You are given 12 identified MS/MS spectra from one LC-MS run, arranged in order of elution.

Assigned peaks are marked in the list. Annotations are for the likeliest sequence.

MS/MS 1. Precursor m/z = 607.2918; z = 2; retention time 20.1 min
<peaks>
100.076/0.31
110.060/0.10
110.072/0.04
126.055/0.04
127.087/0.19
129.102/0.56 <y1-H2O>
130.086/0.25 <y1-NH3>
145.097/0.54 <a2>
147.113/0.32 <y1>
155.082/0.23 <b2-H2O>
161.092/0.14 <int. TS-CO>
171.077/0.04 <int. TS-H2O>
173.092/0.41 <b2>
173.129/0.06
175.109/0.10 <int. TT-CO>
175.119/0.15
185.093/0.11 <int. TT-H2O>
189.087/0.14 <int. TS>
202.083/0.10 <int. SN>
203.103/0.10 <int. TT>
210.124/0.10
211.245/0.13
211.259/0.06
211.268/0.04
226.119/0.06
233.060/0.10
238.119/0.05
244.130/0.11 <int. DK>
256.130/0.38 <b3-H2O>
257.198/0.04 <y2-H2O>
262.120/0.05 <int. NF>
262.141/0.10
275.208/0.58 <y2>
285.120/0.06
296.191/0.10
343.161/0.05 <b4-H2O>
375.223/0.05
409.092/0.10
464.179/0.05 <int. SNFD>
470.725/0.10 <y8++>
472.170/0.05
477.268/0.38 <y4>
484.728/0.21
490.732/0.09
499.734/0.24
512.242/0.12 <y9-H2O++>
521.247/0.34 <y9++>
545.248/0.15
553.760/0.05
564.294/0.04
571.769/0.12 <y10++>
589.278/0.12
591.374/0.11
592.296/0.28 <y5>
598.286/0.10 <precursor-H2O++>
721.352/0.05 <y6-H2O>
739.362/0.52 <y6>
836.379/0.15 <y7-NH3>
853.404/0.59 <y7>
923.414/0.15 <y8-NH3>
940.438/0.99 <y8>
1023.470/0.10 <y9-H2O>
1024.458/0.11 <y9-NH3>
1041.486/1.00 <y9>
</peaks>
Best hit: ATTSNFDSDKK
ID confidence: 99%
Intensity explained: 76%
Cleavages seen: 9 of 10

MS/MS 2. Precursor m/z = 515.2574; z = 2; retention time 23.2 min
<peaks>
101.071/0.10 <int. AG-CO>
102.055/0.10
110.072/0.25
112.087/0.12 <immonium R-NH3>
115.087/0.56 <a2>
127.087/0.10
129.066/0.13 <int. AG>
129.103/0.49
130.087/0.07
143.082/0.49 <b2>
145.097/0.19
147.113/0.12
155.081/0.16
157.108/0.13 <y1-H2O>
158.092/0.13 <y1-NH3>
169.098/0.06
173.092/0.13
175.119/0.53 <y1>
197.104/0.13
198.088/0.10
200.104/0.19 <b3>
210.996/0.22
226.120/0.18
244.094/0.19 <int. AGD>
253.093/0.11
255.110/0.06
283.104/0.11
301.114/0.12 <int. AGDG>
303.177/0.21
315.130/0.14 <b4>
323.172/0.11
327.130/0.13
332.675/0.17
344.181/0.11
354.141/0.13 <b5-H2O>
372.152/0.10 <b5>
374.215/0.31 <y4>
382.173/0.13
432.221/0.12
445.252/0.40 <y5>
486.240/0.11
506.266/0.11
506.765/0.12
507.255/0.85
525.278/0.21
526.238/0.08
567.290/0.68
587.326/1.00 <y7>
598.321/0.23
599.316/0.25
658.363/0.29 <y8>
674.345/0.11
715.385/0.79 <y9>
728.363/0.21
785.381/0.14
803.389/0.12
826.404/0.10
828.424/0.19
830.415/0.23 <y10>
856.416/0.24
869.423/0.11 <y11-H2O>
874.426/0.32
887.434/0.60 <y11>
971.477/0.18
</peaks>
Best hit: AAGDGAAAAGAAR
ID confidence: 99%
Intensity explained: 46%
Cleavages seen: 8 of 12

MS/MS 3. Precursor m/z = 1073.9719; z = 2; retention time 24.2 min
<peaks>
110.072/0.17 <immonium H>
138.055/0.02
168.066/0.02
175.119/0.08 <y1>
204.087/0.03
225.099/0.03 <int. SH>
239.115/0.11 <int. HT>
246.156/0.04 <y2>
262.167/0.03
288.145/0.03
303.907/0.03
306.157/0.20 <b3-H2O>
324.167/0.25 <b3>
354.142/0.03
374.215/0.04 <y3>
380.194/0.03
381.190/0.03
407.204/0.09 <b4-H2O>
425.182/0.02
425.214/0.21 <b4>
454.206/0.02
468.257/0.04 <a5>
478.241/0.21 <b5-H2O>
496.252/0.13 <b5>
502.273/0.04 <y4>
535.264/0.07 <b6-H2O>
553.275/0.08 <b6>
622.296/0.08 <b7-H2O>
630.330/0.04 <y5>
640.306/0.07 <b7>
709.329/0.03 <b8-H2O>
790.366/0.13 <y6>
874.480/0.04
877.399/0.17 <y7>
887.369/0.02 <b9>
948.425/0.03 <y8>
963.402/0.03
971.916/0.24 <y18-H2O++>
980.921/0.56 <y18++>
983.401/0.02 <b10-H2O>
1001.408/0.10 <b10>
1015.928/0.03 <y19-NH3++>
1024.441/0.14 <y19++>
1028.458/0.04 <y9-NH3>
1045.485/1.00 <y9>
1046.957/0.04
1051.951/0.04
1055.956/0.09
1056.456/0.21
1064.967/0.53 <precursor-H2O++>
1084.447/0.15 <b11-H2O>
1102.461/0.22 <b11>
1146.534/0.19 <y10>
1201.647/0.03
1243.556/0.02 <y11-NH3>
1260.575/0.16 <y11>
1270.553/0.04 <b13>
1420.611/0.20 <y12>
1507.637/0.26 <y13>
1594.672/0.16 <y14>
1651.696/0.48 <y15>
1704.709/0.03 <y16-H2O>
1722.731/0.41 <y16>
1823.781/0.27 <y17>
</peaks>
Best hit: VSHTAGSSC[+57.0215]NTPASC[+57.0215]QQQAR
ID confidence: 99%
Intensity explained: 91%
Cleavages seen: 19 of 19

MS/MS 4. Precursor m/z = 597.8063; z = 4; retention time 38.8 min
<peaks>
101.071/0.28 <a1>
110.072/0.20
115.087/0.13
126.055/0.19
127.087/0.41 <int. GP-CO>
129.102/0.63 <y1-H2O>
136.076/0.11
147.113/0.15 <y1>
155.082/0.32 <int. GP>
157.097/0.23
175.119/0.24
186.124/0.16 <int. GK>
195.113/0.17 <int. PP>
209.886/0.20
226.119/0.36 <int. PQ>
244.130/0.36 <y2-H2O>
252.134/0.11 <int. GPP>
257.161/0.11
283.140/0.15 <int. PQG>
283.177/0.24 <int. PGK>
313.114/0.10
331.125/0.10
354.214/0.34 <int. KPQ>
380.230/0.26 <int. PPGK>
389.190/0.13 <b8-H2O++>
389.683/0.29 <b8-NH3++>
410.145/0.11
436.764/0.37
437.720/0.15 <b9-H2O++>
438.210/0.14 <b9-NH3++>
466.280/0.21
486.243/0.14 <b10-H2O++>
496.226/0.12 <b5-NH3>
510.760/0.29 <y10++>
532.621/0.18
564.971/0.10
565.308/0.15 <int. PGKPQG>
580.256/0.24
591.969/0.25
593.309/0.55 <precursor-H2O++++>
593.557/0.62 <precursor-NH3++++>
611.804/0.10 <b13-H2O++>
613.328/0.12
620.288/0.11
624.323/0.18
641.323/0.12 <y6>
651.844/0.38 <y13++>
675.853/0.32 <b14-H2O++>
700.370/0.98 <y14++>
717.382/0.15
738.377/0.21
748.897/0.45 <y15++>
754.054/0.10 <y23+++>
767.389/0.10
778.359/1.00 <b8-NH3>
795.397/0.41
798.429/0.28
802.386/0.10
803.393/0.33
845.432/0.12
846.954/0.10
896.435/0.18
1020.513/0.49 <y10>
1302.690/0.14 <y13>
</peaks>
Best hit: QGGNRPQGPPPPGKPQGPPPQGDK
ID confidence: 90%
Intensity explained: 66%
Cleavages seen: 7 of 23

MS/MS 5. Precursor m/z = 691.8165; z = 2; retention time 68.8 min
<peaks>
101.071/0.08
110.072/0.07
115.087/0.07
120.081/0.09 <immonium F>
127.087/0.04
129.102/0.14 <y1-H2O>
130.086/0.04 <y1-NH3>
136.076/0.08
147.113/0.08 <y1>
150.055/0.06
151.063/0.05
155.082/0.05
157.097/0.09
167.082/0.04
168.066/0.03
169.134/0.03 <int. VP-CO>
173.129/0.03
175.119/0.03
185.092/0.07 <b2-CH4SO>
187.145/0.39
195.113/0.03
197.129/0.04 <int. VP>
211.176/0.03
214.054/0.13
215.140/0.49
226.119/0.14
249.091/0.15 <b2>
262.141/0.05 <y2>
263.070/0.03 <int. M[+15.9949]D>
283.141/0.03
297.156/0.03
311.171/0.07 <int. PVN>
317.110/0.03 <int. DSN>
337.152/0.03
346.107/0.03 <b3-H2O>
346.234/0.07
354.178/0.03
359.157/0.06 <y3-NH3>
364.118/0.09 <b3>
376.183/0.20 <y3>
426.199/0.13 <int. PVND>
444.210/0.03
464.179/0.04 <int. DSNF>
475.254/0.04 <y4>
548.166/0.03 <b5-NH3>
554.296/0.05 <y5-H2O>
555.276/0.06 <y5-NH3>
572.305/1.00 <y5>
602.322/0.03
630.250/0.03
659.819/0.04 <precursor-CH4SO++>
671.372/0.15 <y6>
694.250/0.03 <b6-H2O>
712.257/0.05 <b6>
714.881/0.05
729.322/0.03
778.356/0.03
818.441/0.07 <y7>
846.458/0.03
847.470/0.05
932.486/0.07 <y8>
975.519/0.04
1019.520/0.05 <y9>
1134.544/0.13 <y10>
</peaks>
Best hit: TM[+15.9949]DSNFVPVNDK
ID confidence: 99%
Intensity explained: 56%
Cleavages seen: 10 of 11

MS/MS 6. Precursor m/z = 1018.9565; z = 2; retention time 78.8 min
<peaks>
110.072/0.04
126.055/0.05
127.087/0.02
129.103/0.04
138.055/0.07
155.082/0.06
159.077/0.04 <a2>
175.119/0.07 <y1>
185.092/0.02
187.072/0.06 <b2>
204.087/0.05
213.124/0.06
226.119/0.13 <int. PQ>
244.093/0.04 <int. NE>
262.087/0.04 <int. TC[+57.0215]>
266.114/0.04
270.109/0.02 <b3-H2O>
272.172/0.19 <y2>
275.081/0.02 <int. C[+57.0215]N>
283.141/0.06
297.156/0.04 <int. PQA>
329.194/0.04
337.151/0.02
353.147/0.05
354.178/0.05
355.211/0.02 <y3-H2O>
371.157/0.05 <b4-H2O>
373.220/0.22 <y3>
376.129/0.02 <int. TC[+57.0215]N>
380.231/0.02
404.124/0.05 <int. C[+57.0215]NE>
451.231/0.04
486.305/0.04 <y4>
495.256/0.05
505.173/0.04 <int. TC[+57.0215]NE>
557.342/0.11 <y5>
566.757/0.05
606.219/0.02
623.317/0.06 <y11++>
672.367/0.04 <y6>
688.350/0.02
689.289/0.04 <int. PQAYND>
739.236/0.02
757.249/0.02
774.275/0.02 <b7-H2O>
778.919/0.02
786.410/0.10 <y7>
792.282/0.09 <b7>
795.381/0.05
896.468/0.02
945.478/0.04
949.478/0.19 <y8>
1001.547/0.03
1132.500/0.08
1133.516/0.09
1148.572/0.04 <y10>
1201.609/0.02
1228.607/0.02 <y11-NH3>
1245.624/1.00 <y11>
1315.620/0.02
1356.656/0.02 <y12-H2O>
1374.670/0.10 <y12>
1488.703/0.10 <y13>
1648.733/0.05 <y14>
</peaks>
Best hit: DATTC[+57.0215]NEPQAYNDAITPR
ID confidence: 99%
Intensity explained: 71%
Cleavages seen: 14 of 17

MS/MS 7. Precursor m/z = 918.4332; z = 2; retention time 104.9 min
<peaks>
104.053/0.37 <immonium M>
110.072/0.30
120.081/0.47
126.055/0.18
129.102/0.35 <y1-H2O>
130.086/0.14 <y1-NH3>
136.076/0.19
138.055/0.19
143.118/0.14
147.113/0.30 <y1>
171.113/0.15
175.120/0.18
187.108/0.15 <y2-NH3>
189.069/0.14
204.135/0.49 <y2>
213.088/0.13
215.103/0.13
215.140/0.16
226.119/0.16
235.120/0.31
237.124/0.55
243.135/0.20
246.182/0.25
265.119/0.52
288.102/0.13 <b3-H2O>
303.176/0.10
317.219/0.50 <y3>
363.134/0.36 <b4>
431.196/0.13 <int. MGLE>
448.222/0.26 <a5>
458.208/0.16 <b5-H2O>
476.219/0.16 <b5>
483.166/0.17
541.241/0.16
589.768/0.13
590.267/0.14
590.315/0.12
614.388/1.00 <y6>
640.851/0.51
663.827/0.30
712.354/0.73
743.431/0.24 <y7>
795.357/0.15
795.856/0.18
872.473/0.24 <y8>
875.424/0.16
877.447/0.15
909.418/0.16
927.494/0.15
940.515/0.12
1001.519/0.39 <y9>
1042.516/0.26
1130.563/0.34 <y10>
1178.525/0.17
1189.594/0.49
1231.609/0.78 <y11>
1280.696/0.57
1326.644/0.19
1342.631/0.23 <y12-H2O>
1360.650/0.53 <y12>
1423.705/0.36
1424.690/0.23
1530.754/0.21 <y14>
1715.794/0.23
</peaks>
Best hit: SSMGLETEEQ[+0.9840]EPSIIGK
ID confidence: 99%
Intensity explained: 42%
Cleavages seen: 12 of 16

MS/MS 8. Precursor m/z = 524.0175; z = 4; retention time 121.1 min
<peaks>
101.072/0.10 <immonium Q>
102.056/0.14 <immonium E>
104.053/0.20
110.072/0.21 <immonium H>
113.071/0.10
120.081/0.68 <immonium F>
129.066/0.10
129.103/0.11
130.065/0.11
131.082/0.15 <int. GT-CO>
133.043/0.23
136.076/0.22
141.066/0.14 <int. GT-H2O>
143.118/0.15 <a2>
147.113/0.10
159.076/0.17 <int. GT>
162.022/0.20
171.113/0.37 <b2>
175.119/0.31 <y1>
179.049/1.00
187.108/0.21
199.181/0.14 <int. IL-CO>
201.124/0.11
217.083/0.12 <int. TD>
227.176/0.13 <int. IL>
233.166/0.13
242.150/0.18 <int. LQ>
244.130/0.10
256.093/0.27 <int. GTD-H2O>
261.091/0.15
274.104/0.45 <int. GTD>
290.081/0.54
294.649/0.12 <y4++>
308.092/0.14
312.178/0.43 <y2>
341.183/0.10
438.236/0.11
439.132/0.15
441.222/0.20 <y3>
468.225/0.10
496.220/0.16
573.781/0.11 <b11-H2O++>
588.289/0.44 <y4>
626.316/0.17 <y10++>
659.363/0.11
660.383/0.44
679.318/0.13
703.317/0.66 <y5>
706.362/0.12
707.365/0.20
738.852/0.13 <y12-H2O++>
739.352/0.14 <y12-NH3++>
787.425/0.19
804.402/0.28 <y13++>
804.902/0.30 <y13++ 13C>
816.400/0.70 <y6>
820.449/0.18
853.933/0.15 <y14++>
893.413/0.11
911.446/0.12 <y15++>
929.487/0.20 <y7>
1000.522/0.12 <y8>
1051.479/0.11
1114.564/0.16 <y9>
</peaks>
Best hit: IGTDVLQDHNAILDFEHR
ID confidence: 99%
Intensity explained: 58%
Cleavages seen: 14 of 17

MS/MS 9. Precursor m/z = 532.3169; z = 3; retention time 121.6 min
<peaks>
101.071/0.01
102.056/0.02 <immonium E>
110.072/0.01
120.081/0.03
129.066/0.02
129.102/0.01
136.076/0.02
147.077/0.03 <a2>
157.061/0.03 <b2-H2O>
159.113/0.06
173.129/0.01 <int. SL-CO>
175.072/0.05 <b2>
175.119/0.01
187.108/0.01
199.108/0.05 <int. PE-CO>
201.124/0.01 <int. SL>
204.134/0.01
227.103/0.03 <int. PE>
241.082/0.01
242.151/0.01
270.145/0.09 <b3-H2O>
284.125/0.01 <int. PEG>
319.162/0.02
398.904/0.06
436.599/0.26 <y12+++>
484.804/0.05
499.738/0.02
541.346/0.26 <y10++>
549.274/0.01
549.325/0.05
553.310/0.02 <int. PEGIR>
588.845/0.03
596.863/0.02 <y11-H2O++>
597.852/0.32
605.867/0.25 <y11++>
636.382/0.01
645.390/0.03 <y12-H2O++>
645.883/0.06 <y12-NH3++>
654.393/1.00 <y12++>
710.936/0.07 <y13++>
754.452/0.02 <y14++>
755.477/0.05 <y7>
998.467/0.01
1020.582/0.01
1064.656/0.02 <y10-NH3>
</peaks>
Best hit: SSLPEGIRPGTVLRI
ID confidence: 90%
Intensity explained: 74%
Cleavages seen: 6 of 14

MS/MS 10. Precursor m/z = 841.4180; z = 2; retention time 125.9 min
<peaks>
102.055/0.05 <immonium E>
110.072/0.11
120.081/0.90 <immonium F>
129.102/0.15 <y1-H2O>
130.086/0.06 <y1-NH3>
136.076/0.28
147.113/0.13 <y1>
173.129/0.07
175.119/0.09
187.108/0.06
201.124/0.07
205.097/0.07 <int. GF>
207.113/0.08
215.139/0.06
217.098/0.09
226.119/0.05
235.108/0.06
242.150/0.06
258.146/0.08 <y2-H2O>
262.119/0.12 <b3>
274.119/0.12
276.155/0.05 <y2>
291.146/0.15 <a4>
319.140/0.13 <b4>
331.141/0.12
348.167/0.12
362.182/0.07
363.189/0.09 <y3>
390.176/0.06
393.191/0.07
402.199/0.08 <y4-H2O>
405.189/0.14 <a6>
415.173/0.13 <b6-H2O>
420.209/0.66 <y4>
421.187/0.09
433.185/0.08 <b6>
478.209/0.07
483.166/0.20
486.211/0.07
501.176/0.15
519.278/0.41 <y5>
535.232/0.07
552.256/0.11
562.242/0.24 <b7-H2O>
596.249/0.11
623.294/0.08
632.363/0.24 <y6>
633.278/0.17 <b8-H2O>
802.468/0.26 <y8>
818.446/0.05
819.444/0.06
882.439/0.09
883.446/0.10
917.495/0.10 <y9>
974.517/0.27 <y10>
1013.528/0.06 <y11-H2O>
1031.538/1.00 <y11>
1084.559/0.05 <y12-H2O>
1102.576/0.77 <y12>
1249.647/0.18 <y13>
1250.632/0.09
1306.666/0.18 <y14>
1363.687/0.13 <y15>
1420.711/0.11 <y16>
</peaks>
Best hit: GGFGGGFAGGDGLLVGSEK
ID confidence: 99%
Intensity explained: 71%
Cleavages seen: 15 of 18

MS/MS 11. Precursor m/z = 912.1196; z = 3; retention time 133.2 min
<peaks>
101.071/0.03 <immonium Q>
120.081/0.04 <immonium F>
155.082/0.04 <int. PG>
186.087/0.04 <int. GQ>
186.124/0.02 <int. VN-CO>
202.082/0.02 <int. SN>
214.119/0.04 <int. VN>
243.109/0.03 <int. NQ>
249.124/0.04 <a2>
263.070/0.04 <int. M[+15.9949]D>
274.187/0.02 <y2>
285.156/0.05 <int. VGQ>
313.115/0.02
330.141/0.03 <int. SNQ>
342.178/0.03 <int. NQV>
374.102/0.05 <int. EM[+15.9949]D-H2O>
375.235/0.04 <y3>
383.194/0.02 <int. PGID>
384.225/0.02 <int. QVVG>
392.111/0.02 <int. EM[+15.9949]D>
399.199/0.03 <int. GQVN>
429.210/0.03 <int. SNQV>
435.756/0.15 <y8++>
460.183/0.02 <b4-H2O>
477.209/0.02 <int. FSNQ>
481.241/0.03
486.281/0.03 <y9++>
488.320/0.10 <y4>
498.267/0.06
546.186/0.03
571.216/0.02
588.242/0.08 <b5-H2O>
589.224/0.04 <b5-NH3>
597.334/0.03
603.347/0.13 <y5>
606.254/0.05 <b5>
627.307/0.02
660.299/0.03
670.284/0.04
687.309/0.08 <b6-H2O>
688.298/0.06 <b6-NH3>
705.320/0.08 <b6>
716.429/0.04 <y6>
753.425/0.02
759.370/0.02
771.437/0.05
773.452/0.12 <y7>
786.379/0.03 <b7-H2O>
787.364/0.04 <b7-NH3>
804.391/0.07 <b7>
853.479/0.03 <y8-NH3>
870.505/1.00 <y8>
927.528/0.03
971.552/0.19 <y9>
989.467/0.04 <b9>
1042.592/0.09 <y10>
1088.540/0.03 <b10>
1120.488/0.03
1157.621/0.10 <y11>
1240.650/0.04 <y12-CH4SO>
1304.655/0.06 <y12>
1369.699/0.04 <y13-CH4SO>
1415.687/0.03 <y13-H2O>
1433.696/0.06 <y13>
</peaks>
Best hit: EFSNQVVGQVNVEM[+15.9949]DATPGIDLTRV
ID confidence: 99%
Intensity explained: 89%
Cleavages seen: 17 of 24

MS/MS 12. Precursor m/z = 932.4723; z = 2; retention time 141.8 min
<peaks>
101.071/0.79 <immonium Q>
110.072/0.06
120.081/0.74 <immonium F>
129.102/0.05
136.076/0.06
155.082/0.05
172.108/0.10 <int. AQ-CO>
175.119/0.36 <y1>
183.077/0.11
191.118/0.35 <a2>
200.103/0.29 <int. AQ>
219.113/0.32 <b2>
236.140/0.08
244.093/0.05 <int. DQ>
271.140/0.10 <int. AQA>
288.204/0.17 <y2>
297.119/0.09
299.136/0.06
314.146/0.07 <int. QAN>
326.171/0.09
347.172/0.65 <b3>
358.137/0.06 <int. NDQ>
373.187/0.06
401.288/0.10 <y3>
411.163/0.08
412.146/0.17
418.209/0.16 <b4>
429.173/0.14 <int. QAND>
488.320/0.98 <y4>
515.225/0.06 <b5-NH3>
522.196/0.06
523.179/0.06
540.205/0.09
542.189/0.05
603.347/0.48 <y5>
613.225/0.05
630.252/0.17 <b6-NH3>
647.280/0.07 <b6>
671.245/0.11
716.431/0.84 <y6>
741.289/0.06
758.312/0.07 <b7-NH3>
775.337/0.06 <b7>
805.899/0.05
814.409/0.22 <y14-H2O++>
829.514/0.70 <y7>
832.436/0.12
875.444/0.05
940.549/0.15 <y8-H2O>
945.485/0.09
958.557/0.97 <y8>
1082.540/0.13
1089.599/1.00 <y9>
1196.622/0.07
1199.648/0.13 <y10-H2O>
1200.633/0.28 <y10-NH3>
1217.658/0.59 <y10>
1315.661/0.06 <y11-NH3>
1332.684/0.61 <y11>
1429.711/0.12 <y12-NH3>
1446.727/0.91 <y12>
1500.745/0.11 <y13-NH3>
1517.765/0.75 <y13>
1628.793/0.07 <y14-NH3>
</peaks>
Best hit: FAQANDQMEILDSLIR
ID confidence: 99%
Intensity explained: 88%
Cleavages seen: 14 of 15

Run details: Organism: Homo sapiens. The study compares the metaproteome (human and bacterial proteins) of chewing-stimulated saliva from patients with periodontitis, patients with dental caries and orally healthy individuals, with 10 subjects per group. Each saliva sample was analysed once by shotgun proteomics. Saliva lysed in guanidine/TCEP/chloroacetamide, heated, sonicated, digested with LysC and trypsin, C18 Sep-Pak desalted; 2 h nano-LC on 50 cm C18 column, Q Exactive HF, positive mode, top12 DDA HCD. The sample: material: stimulated saliva; extract: LysC and trypsin digest; method: nano-LC C18 reversed phase, Q Exactive HF, top12 DDA HCD. Fragment ions were generated by HCD.